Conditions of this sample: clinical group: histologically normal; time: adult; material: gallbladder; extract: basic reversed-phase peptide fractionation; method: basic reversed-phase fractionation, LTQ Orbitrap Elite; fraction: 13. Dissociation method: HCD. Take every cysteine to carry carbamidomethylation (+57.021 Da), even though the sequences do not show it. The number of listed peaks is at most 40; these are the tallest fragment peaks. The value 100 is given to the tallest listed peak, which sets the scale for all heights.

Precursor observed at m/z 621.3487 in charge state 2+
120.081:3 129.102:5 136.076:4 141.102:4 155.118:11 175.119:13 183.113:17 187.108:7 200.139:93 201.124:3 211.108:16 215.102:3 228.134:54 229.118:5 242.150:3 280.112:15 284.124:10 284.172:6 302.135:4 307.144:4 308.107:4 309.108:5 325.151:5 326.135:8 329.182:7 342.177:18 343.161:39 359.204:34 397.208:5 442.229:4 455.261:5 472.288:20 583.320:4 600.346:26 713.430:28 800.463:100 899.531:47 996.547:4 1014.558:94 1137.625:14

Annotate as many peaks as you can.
{"y1": 175.119, "SL-18 internal": 183.113, "VS internal": 187.108, "a2": 200.139, "SL internal": 201.124, "b2-17": 211.108, "DV internal": 215.102, "b2": 228.134, "LD internal": 229.118, "LQ internal": 242.150, "DVS-18 internal": 284.124, "DVS internal": 302.135, "b3-18": 325.151, "b3-17": 326.135, "SLQ internal": 329.182, "y3-17": 342.177, "b3": 343.161, "y3": 359.204, "b4": 442.229, "y4-17": 455.261, "y4": 472.288, "y5-17": 583.320, "y5": 600.346, "y6": 713.430, "y7": 800.463, "y8": 899.531, "y9-18": 996.547, "y9": 1014.558}

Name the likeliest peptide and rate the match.
NLDVSLQLPSR
ID confidence: high
Other candidates: n/a

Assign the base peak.
m/z 800.463, ion y7, the last 7 residues (SLQLPSR), charge 1+.

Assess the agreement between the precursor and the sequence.
Since the calculated m/z is 621.3461, the error works out to +4.3 ppm.

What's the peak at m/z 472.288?
At m/z 472.288 the ion is y4, which denotes the last 4 residues (LPSR), charge 1+.

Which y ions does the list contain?
y1, y3, y4, y5, y6, y7, y8 and y9.